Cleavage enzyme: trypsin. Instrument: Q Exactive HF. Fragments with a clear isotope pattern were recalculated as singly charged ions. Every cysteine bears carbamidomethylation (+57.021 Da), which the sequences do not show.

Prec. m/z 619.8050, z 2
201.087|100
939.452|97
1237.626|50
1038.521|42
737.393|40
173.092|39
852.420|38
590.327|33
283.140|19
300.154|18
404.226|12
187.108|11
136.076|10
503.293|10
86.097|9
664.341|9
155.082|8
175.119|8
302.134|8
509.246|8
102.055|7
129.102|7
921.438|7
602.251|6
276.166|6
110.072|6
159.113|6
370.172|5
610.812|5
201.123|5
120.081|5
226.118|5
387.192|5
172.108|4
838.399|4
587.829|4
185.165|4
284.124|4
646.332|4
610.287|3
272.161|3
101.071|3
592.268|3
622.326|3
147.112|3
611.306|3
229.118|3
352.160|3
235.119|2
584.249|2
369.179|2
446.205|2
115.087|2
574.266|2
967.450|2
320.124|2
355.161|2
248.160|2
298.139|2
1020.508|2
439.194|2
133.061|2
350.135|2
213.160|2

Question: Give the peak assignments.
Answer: 175.12 -> y(1)+ +R; 276.17 -> y(2)+ +T; 404.23 -> y(3)+ +Q; 503.29 -> y(4)+ +V; 590.33 -> y(5)+ +S; 737.39 -> y(6)+ +F; 852.42 -> y(7)+ +D; 939.45 -> y(8)+ +S; 1038.52 -> y(9)+ +V; 201.09 -> b(2)+ +AE; 300.15 -> b(3)+ +V; 921.44 -> y(8)-H2O+; 1020.51 -> y(9)-H2O+; 369.18 -> b(4)-H2O+; 173.09 -> a(2)+; 272.16 -> a(3)+; 159.11 -> internal-VS-CO; 187.11 -> internal-VS; 201.12 -> internal-EV-CO; 229.12 -> internal-EV; 284.12 -> internal-VSD-H2O; 302.13 -> internal-VSD; 350.14 -> internal-SDF; 101.07 -> imm. Q; 102.06 -> imm. E; 120.08 -> imm. F

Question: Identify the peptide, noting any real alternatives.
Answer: AEVSDFSVQTR
Conf.: 99%

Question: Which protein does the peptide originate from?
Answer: Histone acetyltransferase HAC1 (HAC1, Q9C5X9), residues 825 to 835 (other genes whose proteins hold it: 3).